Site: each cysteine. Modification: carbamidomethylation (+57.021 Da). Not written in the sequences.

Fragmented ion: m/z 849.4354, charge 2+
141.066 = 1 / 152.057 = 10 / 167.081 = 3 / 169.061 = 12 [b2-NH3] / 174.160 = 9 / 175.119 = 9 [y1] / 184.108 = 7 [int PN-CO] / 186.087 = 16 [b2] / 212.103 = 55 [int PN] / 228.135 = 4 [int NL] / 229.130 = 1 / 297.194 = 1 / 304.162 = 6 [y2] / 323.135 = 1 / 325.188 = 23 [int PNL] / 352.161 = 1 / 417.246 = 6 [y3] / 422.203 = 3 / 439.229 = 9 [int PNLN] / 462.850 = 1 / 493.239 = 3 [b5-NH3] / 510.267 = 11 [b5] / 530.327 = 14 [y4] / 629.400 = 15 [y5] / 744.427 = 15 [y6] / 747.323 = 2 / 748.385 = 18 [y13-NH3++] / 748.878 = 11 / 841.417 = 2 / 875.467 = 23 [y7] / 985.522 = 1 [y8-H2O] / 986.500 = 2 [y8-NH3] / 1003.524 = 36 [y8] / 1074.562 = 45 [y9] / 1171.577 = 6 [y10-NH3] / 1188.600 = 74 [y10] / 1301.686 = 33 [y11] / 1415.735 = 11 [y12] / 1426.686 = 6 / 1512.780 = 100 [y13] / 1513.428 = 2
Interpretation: GQPNLNAQMDVLLER
Estimated confidence: near certain, 99%
Runners-up: nothing close
Calculated monoisotopic mass: 1696.8567 Da
Precursor error: -0.2 ppm
Intensity explained: 91%
Bonds covered: 13 of 14
Protein match: rRNA-processing protein FYV7 (CELE_F10E9.11, Q95QL6)
Location: 84-98
Precursor neutral mass: 1696.856 Da
Order not fixed by the main ion series: G1-Q2

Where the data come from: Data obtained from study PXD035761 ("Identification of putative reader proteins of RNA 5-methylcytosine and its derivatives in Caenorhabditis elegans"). Biological source: Caenorhabditis elegans. Sample conditions: material: whole worm lysate, RNA bait pulldown; time: gravid adult; medium: NGM plates with E. coli HB101. Digestion: trypsin. The spectra were recorded on Q Exactive. Peaks come from MaxQuant's processed lists, in which most multiply charged fragments are given as 1+.